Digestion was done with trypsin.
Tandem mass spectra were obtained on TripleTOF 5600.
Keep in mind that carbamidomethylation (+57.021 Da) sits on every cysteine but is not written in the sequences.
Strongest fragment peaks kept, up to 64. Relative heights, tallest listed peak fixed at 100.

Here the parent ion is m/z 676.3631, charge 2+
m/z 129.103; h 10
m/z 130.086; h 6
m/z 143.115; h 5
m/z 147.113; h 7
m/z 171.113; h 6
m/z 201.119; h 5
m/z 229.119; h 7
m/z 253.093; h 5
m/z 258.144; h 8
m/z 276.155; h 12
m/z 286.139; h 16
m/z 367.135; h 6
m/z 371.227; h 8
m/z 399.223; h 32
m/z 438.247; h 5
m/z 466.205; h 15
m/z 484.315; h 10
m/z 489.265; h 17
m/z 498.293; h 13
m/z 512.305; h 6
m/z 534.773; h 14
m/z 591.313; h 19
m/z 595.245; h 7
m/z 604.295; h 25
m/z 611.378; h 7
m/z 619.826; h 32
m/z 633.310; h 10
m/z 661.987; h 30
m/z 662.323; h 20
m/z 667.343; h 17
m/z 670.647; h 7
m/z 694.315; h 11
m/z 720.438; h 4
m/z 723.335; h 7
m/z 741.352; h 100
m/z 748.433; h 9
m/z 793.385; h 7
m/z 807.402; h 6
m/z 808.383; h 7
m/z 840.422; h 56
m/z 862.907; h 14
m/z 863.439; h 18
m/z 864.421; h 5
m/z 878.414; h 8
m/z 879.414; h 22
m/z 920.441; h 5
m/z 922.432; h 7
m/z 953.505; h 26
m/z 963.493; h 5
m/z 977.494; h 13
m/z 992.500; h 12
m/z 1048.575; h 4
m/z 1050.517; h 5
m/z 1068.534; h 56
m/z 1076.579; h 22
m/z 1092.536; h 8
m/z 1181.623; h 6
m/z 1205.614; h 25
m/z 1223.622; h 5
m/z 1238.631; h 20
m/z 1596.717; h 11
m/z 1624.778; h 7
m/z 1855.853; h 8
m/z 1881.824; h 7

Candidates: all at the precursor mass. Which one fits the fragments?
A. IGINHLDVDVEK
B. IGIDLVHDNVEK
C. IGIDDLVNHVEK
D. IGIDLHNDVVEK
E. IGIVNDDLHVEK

Answer: B

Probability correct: 99%
Matched peaks:
129.103 y1-H2O+
130.086 y1-NH3+
147.113 y1+
171.113 b2+
229.119 int ID
253.093 int HD
258.144 y2-H2O+
276.155 y2+
286.139 int GID
367.135 int HDN
371.227 a4+
399.223 b4+
466.205 int VHDN
484.315 a5+
489.265 y4+
512.305 b5+
534.773 y9++
591.313 y10++
604.295 y5+
611.378 b6+
619.826 y11++
720.438 a7+
723.335 y6-H2O+
741.352 y6+
748.433 b7+
840.422 y7+
953.505 y8+
977.494 b9+
1048.575 a10+
1050.517 y9-H2O+
1068.534 y9+
1076.579 b10+
1181.623 y10+
1205.614 b11+
1238.631 y11+